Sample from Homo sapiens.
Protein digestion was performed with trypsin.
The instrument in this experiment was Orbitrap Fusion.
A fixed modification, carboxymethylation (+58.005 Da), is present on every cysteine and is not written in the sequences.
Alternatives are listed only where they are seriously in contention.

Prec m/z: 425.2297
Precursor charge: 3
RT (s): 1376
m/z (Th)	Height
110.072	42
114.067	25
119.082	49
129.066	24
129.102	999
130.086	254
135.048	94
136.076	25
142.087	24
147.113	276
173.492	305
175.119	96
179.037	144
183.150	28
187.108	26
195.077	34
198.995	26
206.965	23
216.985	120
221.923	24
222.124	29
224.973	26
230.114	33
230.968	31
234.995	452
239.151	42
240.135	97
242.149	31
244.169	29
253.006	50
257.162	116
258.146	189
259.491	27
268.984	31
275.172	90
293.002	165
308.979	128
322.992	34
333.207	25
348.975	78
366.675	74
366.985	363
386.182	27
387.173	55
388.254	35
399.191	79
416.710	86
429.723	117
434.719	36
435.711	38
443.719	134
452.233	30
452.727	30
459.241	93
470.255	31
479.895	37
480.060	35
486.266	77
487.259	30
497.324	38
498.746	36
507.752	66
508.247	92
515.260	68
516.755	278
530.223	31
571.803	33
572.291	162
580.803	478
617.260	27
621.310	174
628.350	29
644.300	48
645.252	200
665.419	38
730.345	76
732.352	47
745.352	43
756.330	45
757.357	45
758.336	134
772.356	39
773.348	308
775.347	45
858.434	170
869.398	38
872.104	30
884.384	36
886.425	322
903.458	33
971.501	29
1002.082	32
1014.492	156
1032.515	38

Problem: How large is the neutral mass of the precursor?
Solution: 1272.667 Da [(m/z − 1.00728) × 3].

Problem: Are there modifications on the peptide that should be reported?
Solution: Nope.

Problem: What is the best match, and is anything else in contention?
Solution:
#1 IKDRDEEIQK (99%)

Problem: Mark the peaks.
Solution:
m/z 129.102: y1-H2O
m/z 130.086: y1-NH3
m/z 147.113: y1
m/z 257.162: b4++
m/z 258.146: y2-NH3
m/z 275.172: y2
m/z 388.254: y3
m/z 434.719: b7-H2O++
m/z 443.719: b7++
m/z 459.241: y7++
m/z 507.752: y8-H2O++
m/z 508.247: y8-NH3++
m/z 515.260: internal-KDRD
m/z 516.755: y8++
m/z 530.223: internal-RDEE
m/z 571.803: y9-H2O++
m/z 572.291: y9-NH3++
m/z 580.803: y9++
m/z 628.350: b5
m/z 858.434: a7
m/z 869.398: b7-NH3
m/z 886.425: b7
m/z 1014.492: y8-H2O
m/z 1032.515: y8

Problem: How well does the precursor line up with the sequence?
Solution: Expected m/z 425.2297; deviation -0.1 ppm.

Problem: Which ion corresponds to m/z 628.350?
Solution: Peak at m/z 628.350, assigned b5: the first 5 residues (IKDRD), charge 1+.

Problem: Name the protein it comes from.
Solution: Golgin subfamily A member 5 (GOLGA5, Q8TBA6), residues 560 to 569.

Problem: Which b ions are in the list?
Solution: b4, b5 and b7.